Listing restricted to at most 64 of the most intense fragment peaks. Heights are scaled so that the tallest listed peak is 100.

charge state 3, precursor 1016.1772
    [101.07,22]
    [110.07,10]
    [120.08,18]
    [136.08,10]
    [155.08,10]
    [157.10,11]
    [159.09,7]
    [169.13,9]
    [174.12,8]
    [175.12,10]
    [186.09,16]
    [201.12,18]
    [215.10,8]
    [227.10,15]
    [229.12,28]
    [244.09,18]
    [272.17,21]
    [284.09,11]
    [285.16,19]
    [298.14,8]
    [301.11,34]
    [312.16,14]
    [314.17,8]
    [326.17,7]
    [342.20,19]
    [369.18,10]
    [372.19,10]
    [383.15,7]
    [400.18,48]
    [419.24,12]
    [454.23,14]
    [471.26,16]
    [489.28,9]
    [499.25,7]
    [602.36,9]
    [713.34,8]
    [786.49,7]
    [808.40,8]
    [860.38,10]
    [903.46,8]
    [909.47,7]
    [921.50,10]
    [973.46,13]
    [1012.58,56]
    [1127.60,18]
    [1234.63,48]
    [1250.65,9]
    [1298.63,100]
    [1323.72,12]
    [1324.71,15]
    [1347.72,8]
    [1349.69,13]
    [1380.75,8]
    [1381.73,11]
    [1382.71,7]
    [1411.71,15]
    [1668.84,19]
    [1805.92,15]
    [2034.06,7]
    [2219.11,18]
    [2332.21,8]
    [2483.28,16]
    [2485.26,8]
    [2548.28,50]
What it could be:
- VGQDVSEIWNIHGSILPEVLM[Oxidation]YMFPR: 0.95
Formula: C139H212N34O39S2 | Error: +0.2 ppm | Explained intensity: 70% | Cleavages seen: 16 of 25 | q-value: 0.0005 | Protein match: SPbeta prophage-derived stress response protein SCP1 (yorD, P68575) | Protein positions: 5-30 | Species: Bacillus subtilis
Peak annotations: 175.12 is y_1; 272.17 is y_2; 419.24 is y_3; 713.34 is y_5; 860.38 is y_6; 973.46 is y_7; 1298.63 is y_10; 1411.71 is y_11; 1668.84 is y_14; 1805.92 is y_15; 903.46 is y_15++; 2219.11 is y_18; 2332.21 is y_19; 2548.28 is y_21; 157.10 is b_2; 285.16 is b_3; 400.18 is b_4; 499.25 is b_5; 909.47 is y_7-CH4SO; 1234.63 is y_10-CH4SO; 1347.72 is y_11-CH4SO; 383.15 is b_4-NH3; 372.19 is a_4; 471.26 is a_5; 186.09 is internal GQ; 201.12 is internal SI; 215.10 is internal DV; 227.10 is internal PE; 229.12 is internal EV; 244.09 is internal QD; 301.11 is internal GQD; 326.17 is internal PEV; 342.20 is internal EVL; 101.07 is Q immonium; 110.07 is H immonium; 120.08 is F immonium; 136.08 is Y immonium; 159.09 is W immonium

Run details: Species sampled: Bacillus subtilis subsp. subtilis str. 168. Experimental condition: strain: 168. Proteins were subjected to digestion with trypsin. The instrument used was Q Exactive.